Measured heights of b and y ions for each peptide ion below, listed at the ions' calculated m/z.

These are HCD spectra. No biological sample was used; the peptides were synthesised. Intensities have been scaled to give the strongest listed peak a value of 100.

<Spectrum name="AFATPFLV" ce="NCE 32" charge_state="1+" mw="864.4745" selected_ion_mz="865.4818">
<mz>219.113 231.170 290.150 378.239 391.198 475.292 488.250 576.339 635.319 748.403</mz>
<RelativeIntensity>41 26 36 9 25 100 4 15 5 5</RelativeIntensity>
<annotation>"b2+" "y2+" "b3+" "y3+" "b4+" "y4+" "b5+" "y5+" "b6+" "b7+"</annotation>
</Spectrum>

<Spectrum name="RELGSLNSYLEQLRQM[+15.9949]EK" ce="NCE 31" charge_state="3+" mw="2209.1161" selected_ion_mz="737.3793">
<mz>147.113 276.155 385.711 429.227 474.750 539.271 543.289 567.301 595.814 656.373 707.350 770.416 820.435 830.444 857.448 894.474 948.493 967.991 1020.511 1027.515 1032.513 1077.536 1133.595 1190.620 1262.638</mz>
<RelativeIntensity>60 20 10 50 30 10 40 20 20 50 30 50 20 40 100 20 30 20 90 20 30 60 30 30 30</RelativeIntensity>
<annotation>"y1+" "y2+" "b7++" "b8++" "y7++" "y8++" "b5+" "b10++" "y9++" "b6+" "y5+" "b7+" "y6+" "b14++" "b8+" "b15++" "y7+" "b16++" "b9+" "y17++" "b17++" "y8+" "b10+" "y9+" "b11+"</annotation>
</Spectrum>

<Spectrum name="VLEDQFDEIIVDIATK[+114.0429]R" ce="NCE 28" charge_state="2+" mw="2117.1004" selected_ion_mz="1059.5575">
<mz>175.119 213.160 342.202 417.257 457.229 518.305 585.288 589.342 702.426 732.356 817.453 847.383 888.960 916.521 953.481 976.426 1029.605 1089.510 1142.689 1202.594 1271.732 1301.662 1386.759 1416.689 1533.827 1661.886</mz>
<RelativeIntensity>11 13 4 8 8 21 16 44 30 16 69 14 9 82 14 40 100 35 37 17 31 6 57 5 37 9</RelativeIntensity>
<annotation>"y1+" "b2+" "b3+" "y2+" "b4+" "y3+" "b5+" "y4+" "y5+" "b6+" "y6+" "b7+" "y14++" "y7+" "y15++" "b8+" "y8+" "b9+" "y9+" "b10+" "y10+" "b11+" "y11+" "b12+" "y12+" "y13+"</annotation>
</Spectrum>

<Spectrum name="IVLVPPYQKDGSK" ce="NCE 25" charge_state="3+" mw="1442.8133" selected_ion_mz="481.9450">
<mz>213.160 291.166 326.244 461.735 510.261 559.796 616.338 665.872 922.463 1019.516</mz>
<RelativeIntensity>18 1 4 2 100 7 13 5 4 8</RelativeIntensity>
<annotation>"b2+" "y3+" "b3+" "y8++" "y9++" "y10++" "y11++" "y12++" "y8+" "y9+"</annotation>
</Spectrum>

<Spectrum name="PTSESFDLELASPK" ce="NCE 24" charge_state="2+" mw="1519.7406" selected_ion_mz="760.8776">
<mz>199.108 244.166 286.140 331.198 402.235 415.182 502.214 515.319 644.361 649.283 661.827 712.351 757.445 764.310 872.472 877.394 1006.436 1019.541 1106.573 1119.520 1190.558 1235.615 1277.590 1322.647 1423.695</mz>
<RelativeIntensity>61 39 9 36 13 33 17 14 14 7 3 8 23 15 35 5 8 38 61 5 11 19 8 100 26</RelativeIntensity>
<annotation>"b2+" "y2+" "b3+" "y3+" "y4+" "b4+" "b5+" "y5+" "y6+" "b6+" "y12++" "y13++" "y7+" "b7+" "y8+" "b8+" "b9+" "y9+" "y10+" "b10+" "b11+" "y11+" "b12+" "y12+" "y13+"</annotation>
</Spectrum>

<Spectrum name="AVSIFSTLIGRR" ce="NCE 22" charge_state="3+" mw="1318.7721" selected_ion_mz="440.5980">
<mz>171.113 258.145 401.748 475.283 531.825 575.341 624.875</mz>
<RelativeIntensity>10 1 2 14 7 100 2</RelativeIntensity>
<annotation>"b2+" "b3+" "y7++" "y8++" "y9++" "y10++" "y11++"</annotation>
</Spectrum>

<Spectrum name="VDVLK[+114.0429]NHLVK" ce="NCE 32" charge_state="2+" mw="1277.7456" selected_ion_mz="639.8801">
<mz>147.113 215.103 246.181 314.171 359.265 426.756 427.255 483.298 496.324 532.832 590.346 610.367 669.393 852.505 920.495 965.589 1033.579 1064.657 1132.647 1179.684</mz>
<RelativeIntensity>50 62 34 58 15 17 6 41 20 55 34 52 9 100 12 79 29 27 16 19</RelativeIntensity>
<annotation>"y1+" "b2+" "y2+" "b3+" "y3+" "y6++" "b4+" "y7++" "y4+" "y8++" "y9++" "y5+" "b5+" "y6+" "b7+" "y7+" "b8+" "y8+" "b9+" "y9+"</annotation>
</Spectrum>

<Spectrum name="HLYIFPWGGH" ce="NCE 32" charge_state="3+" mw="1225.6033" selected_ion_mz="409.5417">
<mz>156.077 213.098 251.150 270.120 277.130 414.214 456.199 527.298 553.252 674.366</mz>
<RelativeIntensity>66 31 90 77 39 100 57 67 54 8</RelativeIntensity>
<annotation>"y1+" "y2+" "b2+" "y3+" "y5++" "b3+" "y4+" "b4+" "y5+" "b5+"</annotation>
</Spectrum>